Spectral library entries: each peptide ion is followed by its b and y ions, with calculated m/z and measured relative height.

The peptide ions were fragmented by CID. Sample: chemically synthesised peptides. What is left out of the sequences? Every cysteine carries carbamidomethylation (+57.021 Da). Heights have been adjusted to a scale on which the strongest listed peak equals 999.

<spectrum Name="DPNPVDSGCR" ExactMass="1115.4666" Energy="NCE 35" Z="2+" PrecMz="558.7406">
<mz>175.12 213.09 297.62 327.13 335.15 347.15 392.17 395.68 424.18 452.70 479.20 501.23 523.25 594.23 638.28 693.30 725.31 782.33 790.35 904.39 942.36 1001.45</mz>
<height>9 89 1 78 16 7 73 150 13 434 201 200 85 247 93 90 20 7 999 94 10 1</height>
<label>"y1" "b2" "y5++" "b3" "y2" "y6++" "y3" "y7++" "b4" "y8++" "y4" "y9++" "b5" "y5" "b6" "y6" "b7" "b8" "y7" "y8" "b9" "y9"</label>
</spectrum>

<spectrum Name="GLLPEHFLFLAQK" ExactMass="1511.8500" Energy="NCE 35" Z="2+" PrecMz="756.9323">
<mz>275.17 284.20 324.18 346.21 381.25 459.29 502.29 510.29 527.79 566.81 584.33 606.36 615.34 619.85 647.35 671.88 719.45 728.42 794.42 866.51 907.50 1003.57 1054.57 1132.61 1167.66 1229.67 1238.69 1342.75 1366.75</mz>
<height>9 13 1 38 2 39 111 4 3 5 9 107 999 7 31 219 56 3 32 83 42 75 42 29 58 250 52 3 29</height>
<label>"y2" "b3" "b6++" "y3" "b4" "y4" "y8++" "b5" "b9++" "y9++" "b10++" "y5" "y10++" "b11++" "b6" "y11++" "y6" "y12++" "b7" "y7" "b8" "y8" "b9" "y9" "b10" "y10" "b11" "y11" "b12"</label>
</spectrum>

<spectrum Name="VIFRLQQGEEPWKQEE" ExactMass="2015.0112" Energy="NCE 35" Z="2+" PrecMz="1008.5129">
<mz>405.16 516.33 533.26 536.30 537.74 629.41 630.28 649.35 719.34 750.85 757.47 806.44 816.39 828.90 870.47 885.53 902.44 934.99 942.55 945.43 1071.59 1074.47 1131.50 1200.64 1259.55 1297.69 1387.61 1483.77 1500.70 1611.86 1656.80 1739.92 1803.87</mz>
<height>25 72 127 4 2 34 25 5 33 2 153 28 538 23 385 195 73 337 43 91 372 12 88 999 8 33 7 251 37 140 3 1 5</height>
<label>"y3" "b4" "y4" "b9++" "y8++" "b5" "y10++" "b11++" "y5" "y12++" "b6" "b13++" "y6" "y13++" "b14++" "b7" "y14++" "b15++" "b8" "y7" "b9" "y8" "y9" "b10" "y10" "b11" "y11" "b12" "y12" "b13" "y13" "b14" "y14"</label>
</spectrum>

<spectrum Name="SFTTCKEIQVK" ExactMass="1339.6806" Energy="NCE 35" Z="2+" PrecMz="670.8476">
<mz>235.11 246.18 336.16 363.17 374.24 437.20 452.75 484.23 487.32 503.27 548.26 553.80 597.79 616.37 627.33 725.33 744.46 854.37 904.49 967.46 1005.54 1095.51 1106.59 1194.58</mz>
<height>132 168 87 3 137 104 195 83 434 375 276 999 121 483 286 97 370 424 504 382 427 460 442 559</height>
<label>"b2" "y2" "b3" "b6++" "y3" "b4" "y7++" "b8++" "y4" "y8++" "b9++" "y9++" "b10++" "y5" "y10++" "b6" "y6" "b7" "y7" "b8" "y8" "b9" "y9" "b10"</label>
</spectrum>

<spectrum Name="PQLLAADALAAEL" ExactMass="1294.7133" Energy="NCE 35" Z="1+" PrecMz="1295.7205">
<mz>403.22 452.29 516.30 523.32 587.34 594.36 702.37 709.39 773.40 780.43 844.44 893.51 957.53 964.55 1035.58 1070.61 1164.63 1198.67</mz>
<height>1 57 1 84 1 140 3 322 10 166 11 340 12 513 613 9 999 2</height>
<label>"y4" "b4" "y5" "b5" "y6" "b6" "y7" "b7" "y8" "b8" "y9" "b9" "y10" "b10" "b11" "y11" "b12" "y12"</label>
</spectrum>

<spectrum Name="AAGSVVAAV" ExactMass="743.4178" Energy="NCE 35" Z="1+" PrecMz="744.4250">
<mz>260.16 287.14 359.23 386.20 458.30 485.27 545.33 556.31 602.35 627.35 673.39</mz>
<height>2 12 28 88 21 271 18 452 23 999 1</height>
<label>"y3" "b4" "y4" "b5" "y5" "b6" "y6" "b7" "y7" "b8" "y8"</label>
</spectrum>